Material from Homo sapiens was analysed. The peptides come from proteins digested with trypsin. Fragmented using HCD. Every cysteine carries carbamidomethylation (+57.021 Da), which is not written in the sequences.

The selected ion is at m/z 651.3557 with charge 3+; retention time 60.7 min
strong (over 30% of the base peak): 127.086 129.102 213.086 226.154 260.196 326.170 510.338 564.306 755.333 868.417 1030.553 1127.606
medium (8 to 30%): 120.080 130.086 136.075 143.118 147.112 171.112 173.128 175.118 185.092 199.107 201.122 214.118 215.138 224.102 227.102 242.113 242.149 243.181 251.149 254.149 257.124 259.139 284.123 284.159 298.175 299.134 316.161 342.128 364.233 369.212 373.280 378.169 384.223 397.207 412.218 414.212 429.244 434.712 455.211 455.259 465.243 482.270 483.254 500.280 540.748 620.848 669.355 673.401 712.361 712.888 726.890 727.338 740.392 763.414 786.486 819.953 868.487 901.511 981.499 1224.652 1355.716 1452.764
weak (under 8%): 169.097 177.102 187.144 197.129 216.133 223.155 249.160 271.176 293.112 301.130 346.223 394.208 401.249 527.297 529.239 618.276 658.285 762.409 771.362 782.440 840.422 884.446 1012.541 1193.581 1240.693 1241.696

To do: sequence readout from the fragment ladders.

The precursor has m/z 651.3557 and charge 3+, which gives a neutral mass of 1951.045 Da.

y ladder, read from the C-terminal end, beginning with water plus a proton (19.018):
y1 147.112: +128.094 = K
y2 260.196: +113.084 = L/I
y3 373.280: +113.084 = L/I
y4 510.338: +137.058 = H
y5 673.401: +163.063 = Y
y6 786.486: +113.085 = L/I
y7 901.511: +115.025 = D
y8 1030.553: +129.042 = E
y9 1127.606: +97.053 = P
y10 1240.693: +113.087 = L/I
y11 1355.716: +115.023 = D
y12 1452.764: +97.048 = P
Step from the last y ion to MH+: 499.29 = unidentified residues

b series, read from the N-terminus, starting from a proton (1.007):
b 259.139: +258.132 = unidentified residues
b 316.161: +57.022 = G
b 429.244: +113.083 = L/I
b 500.280: +71.036 = A
b 712.361: +212.081 = a gap (could be D + P, in either order)

So far the sequence reads <258.132>GLAPDLPEDLYHLLK, with masses in place of the unread parts. Each L may be isoleucine.

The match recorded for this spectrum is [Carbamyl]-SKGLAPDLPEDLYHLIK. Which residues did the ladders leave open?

258.132 Da is [Carbamyl]-SK, whose residues add up to 258.133.
Whole peptide: calculated 1951.041 Da, measured 1951.045.

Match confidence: 99%
Peak annotations: y1-H2O 129.102, y1-NH3 130.086, immonium Y 136.075, y1 147.112, y3++ 187.144, b2-NH3 242.113, int. GLA 242.149, b2 259.139, y2 260.196, int. APD 284.123, b3-NH3 299.134, b3 316.161, int. PDL 326.170, int. PED 342.128, int. HLI 364.233, y3 373.280, int. LAPD 397.207, a4 401.249, b4-NH3 412.218, int. LYH 414.212, b4 429.244, int. DLPE 455.211, b5-H2O 482.270, b5-NH3 483.254, b5 500.280, y4 510.338, int. LYHL 527.297, int. DLYH 529.239, y9++ 564.306, int. PEDLY 618.276, y10++ 620.848, y11-H2O++ 669.355, y5 673.401, b7 712.361, y12++ 726.890, int. PEDLYH 755.333, y13++ 762.409, y6 786.486, y7 901.511, y8-H2O 1012.541, y8 1030.553, y9 1127.606, y10 1240.693, y10 13C 1241.696, y11 1355.716, y12 1452.764